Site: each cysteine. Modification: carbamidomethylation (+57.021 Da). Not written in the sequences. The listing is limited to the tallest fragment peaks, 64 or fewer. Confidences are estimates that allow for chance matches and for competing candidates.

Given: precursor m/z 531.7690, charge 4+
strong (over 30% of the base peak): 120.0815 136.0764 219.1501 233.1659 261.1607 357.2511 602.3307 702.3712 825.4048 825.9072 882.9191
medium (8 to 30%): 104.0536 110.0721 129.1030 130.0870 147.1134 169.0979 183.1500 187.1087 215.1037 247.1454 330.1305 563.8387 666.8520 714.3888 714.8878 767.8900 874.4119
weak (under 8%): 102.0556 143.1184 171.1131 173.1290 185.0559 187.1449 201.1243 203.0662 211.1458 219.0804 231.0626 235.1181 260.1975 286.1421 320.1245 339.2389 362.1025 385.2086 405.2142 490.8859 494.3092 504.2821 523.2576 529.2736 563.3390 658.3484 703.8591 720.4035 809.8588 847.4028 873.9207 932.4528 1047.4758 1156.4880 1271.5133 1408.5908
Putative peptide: LFVDDMAEPRETPEHPLK (0.99)
Modified residues: none | Elemental formula: C94H146N24O30S | Theoretical neutral mass: 2123.0357 Da | Precursor error: +5.2 ppm | Intensity explained: 79% | Bond coverage: 12 of 17
Annotated peaks: y1 = 147.1134, y2 = 260.1975, y3 = 357.2511, y4 = 494.3092, y6 = 720.4035, y10++ = 602.3307, y11++ = 666.8520, y12++ = 702.3712, y13++ = 767.8900, y14++ = 825.4048, y15++ = 882.9191, y16++ = 932.4528, b2 = 261.1607, y1-H2O = 129.1030, y1-NH3 = 130.0870, y3-H2O = 339.2389, y15-H2O++ = 873.9207, y15-NH3++ = 874.4119, a2 = 233.1659, internal-PL-CO = 183.1500, internal-VD-CO = 187.1087, internal-DD-CO = 203.0662, internal-PL = 211.1458, internal-VD = 215.1037, internal-FV-CO = 219.1501, internal-DD = 231.0626, internal-HP = 235.1181, internal-FV = 247.1454, internal-VDD = 330.1305, internal-DDM = 362.1025, imm. E = 102.0556, imm. M = 104.0536, imm. H = 110.0721, imm. F = 120.0815, y14++ M+1 = 825.9072

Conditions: Organism of origin: Homo sapiens. Conditions of this sample: material: colorectal tissue, microdissected cells (FFPE); clinical group: adenoma. Dissociation method: HCD.